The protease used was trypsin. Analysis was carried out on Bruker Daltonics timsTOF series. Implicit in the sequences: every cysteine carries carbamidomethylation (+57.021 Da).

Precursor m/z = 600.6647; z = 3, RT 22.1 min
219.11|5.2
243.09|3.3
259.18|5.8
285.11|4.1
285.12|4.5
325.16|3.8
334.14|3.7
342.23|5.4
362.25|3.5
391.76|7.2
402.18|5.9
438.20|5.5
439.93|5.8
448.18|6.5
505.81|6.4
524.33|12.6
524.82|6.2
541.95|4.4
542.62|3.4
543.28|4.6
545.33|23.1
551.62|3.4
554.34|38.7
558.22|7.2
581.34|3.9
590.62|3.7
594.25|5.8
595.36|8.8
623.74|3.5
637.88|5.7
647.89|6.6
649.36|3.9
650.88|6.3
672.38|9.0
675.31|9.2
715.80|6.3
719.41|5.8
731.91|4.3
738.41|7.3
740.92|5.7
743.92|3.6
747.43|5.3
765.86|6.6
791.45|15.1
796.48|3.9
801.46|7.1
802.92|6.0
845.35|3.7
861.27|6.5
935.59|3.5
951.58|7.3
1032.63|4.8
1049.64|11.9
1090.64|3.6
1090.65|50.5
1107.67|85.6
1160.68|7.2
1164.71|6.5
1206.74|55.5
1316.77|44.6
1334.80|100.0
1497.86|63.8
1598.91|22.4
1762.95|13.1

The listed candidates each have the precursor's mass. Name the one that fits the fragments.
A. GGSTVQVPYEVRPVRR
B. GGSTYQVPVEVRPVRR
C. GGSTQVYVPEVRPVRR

B, sequence GGSTYQVPVEVRPVRR.

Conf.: 0.99
Peak labels: y6^2+ = 391.76, y8^2+ = 505.81, y9 = 1107.67, y9^2+ = 554.34, y10 = 1206.74, y11 = 1334.80, y12 = 1497.86, y13 = 1598.91, b6 = 594.25, y9-17 = 1090.65, y10-17^2+ = 595.36, y12-17^2+ = 740.92, y13-17^2+ = 791.45, b5-18 = 448.18, b7-18 = 675.31, internal-PVEVR = 581.34